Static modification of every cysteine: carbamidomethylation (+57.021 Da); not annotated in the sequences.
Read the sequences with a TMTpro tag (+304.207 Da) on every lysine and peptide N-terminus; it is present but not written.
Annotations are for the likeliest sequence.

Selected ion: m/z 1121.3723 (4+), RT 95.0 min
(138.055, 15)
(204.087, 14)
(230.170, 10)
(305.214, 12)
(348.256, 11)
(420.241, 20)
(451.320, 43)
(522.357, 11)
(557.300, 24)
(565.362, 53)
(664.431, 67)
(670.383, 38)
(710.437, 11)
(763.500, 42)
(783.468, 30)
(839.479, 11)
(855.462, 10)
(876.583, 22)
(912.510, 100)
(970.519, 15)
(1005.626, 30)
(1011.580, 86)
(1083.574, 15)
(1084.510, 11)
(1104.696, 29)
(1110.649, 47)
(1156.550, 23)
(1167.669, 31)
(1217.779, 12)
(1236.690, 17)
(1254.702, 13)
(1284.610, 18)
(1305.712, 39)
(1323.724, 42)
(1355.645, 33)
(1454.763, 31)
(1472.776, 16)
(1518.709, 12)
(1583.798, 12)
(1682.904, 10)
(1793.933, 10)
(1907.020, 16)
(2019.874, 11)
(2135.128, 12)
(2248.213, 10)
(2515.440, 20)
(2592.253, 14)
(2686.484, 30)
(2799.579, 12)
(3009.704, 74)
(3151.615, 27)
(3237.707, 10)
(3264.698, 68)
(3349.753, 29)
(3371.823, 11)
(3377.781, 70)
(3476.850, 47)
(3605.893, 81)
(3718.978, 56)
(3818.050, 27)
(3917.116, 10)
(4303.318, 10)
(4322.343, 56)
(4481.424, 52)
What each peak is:
y1	451.320
y2	565.362
y3	664.431
y4	763.500
y5	876.583
y6	1005.626
y7	1104.696
y8	1217.779
y16	2515.440
b1	420.241
b2	557.300
b3	670.383
b4	783.468
b5	912.510
b6	1011.580
b7	1110.649
b8	1167.669
b9	1254.702
b11	1472.776
b13	1682.904
b21	2592.253
b9-H2O	1236.690
b10-H2O	1323.724
b11-H2O	1454.763
whole tag	305.214
Interpretation: DHIIEVVGSSMPLIGDHQDEDKQLIVELVVNK, 99%
Theoretical neutral mass: 4481.4661 Da | Matched intensity: 46% | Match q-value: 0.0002 | From protein: Synapsin-1 (Syn1, P09951) | Protein positions: 382-413 | Species: Rattus norvegicus

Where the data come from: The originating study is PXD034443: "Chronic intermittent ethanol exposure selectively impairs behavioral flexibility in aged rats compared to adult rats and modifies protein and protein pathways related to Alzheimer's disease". Organism of origin: Rattus norvegicus. Sample details: material: hippocampus; time: aged (70 weeks old at start); tmt mix: ethanol gavage and water gavage rats; fraction: 17. Protease: trypsin. Instrument | Q Exactive HF.